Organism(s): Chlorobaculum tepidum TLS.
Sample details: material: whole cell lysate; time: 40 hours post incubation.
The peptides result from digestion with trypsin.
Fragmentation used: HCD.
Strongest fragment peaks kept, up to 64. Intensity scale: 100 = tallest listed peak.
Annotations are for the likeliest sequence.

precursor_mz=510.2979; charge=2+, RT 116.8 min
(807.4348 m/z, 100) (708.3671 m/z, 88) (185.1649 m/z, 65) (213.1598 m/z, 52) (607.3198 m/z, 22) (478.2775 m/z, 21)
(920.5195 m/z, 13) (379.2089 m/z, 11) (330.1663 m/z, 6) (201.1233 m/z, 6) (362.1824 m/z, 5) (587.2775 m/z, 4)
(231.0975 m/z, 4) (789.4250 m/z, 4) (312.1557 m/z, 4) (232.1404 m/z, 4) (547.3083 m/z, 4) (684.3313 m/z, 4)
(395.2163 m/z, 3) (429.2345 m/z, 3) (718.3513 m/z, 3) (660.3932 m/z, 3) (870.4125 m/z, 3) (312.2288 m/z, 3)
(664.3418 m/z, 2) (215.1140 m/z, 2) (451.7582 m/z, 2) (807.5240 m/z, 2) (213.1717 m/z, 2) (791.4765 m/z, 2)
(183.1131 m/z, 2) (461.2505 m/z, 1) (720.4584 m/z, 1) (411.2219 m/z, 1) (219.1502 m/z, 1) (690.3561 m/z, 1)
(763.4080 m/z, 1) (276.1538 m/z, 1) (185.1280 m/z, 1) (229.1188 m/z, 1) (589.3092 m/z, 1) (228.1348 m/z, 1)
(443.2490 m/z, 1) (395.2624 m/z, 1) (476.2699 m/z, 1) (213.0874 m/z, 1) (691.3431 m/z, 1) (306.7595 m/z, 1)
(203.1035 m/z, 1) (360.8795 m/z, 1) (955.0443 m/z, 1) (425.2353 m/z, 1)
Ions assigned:
- y2 +GR, 232.14
- y3 +F, 379.21
- y4 +V, 478.28
- y5 +E, 607.32
- y6 +T, 708.37
- y7 +V, 807.43
- y8 +L, 920.52
- b2 +VL, 213.16
- b3 +V, 312.23
- y2-NH3, 215.11
- y3-NH3, 362.18
- y4-NH3, 461.25
- y5-H2O, 589.31
- y6-H2O, 690.36
- y6-NH3, 691.34
- y7-H2O, 789.43
- y7-H2O^2+, 395.22
- y8-H2O^2+, 451.76
- b4-H2O, 395.26
- a2, 185.16
- VT-H2O internal, 183.11
- VT internal, 201.12
- TE-CO internal, 203.10
- TE-H2O internal, 213.09
- EV internal, 229.12
- TE internal, 231.10
- VTE-H2O internal, 312.16
- VTE internal, 330.17
- VTEV internal, 429.23
- LVTE internal, 443.25
Plausible peptides:
1. VLVTEVFGR: 99%
PTMs: none
Chemical formula: C47H78N12O13
Theoretical neutral mass: 1018.5811 Da
Error: +0.1 ppm
Matched intensity: 91%
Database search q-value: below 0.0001
Source protein: Phosphofructokinase (pfk-1, Q8KC23)
Protein positions: 168-176
Organism: Chlorobaculum tepidum
Residues the ladder does not order: G8-R9
Probably co-isolated: RVSEDPWIALSEK, charge 3, m/z 510.60; its peaks: y2 276.15, y4 476.27, y5 547.31, b5 587.28, y6 660.39, b6 684.33, b7 870.41